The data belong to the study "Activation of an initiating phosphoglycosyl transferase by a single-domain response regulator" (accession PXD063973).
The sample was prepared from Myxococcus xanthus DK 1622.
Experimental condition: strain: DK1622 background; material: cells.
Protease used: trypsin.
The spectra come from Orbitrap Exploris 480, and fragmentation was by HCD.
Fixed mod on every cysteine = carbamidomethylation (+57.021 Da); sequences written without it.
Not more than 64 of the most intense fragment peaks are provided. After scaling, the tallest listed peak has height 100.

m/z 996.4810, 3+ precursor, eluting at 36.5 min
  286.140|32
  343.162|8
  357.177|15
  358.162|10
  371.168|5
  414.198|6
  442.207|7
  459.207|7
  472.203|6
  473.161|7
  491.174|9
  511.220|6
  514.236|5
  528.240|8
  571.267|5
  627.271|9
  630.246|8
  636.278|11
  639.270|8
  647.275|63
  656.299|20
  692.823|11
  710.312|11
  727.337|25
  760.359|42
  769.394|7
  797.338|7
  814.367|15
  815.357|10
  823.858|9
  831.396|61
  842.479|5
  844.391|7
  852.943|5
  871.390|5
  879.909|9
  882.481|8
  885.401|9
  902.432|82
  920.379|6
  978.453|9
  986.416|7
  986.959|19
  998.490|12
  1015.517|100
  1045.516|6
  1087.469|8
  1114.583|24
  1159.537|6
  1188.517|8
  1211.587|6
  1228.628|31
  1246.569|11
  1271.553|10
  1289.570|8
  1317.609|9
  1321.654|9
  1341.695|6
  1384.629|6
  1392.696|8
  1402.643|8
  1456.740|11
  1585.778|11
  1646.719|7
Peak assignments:
286.140	b3+
343.162	int DLN
357.177	b4+
358.162	int LED
371.168	int AGNQ
414.198	b5+
459.207	int TLED
472.203	int EDLN
473.161	y4-H2O+
491.174	y4+
511.220	b6-NH3+
514.236	int RQND
528.240	b6+
630.246	y5-NH3+
639.270	b7-NH3+
647.275	y5+
656.299	b7+
710.312	b8-NH3+
727.337	b8+
760.359	y6+
797.338	b9-NH3+
814.367	b9+
831.396	y7+
871.390	b10+
885.401	y8-NH3+
902.432	y8+
986.416	b11+
998.490	y9-NH3+
1015.517	y9+
1087.469	b12+
1114.583	y10+
1188.517	b13+
1228.628	y11+
1271.553	b14-H2O+
1289.570	b14+
1384.629	b15-H2O+
1402.643	b15+
1456.740	y13+
1585.778	y14+
1646.719	b17+
Leading candidate: DVAAGNQASGDTTTLEDLNVLAALRQNDD
Match confidence: confident
PTMs: none; Theoretical neutral mass: 2986.4116 Da; Mass error: +3.2 ppm; Matched intensity: 79%; Protein: Acetyl-coenzyme A synthetase (acsA, Q1D984); Position in protein: 630-658; Organism: Myxococcus xanthus; Stretches of unproven order: D1-A3, Q26-D29